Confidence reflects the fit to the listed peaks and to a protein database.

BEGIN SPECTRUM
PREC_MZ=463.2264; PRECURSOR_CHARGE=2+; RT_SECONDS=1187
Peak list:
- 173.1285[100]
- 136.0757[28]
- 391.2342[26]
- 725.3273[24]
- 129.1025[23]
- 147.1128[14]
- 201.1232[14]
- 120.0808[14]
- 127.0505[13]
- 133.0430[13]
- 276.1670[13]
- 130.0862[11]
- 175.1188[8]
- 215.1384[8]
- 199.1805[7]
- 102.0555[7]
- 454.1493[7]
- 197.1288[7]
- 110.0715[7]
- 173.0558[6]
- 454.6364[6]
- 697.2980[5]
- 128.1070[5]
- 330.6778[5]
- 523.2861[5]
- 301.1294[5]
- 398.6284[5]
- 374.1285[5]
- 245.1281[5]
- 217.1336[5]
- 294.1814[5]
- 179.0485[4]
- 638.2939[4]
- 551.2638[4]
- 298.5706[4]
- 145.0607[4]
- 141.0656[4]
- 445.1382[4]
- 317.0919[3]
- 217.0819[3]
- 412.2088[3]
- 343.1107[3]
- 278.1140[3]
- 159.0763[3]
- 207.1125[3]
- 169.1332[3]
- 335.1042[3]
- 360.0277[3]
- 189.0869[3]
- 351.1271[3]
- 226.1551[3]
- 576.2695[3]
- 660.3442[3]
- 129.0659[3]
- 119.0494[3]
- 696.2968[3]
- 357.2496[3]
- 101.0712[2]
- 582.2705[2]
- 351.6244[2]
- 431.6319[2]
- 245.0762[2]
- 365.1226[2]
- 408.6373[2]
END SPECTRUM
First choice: SLSSC(+57.02)PFK - very strong, 99%
Theoretical neutral mass: 924.4375 Da
Error: +0.8 ppm
Bond coverage: 6 of 7
Order not shown by the fragments: S1-L2
Peak assignments:
mz,ion
147.1128,y1
294.1814,y2
391.2342,y3
551.2638,y4
638.2939,y5
725.3273,y6
201.1232,b2
129.1025,y1-H2O
130.0862,y1-NH3
173.1285,a2
217.1336,int PF-CO
245.1281,int PF
317.0919,int SSC(+57.02)-H2O
335.1042,int SSC(+57.02)
120.0808,F immonium
133.0430,C(cam) immonium

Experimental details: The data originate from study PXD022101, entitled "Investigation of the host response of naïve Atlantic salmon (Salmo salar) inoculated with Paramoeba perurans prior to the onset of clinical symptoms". Sample from Salmo salar. Sample conditions: material: blood serum. The digestion used trypsin. How were the spectra acquired? On Q Exactive, using HCD.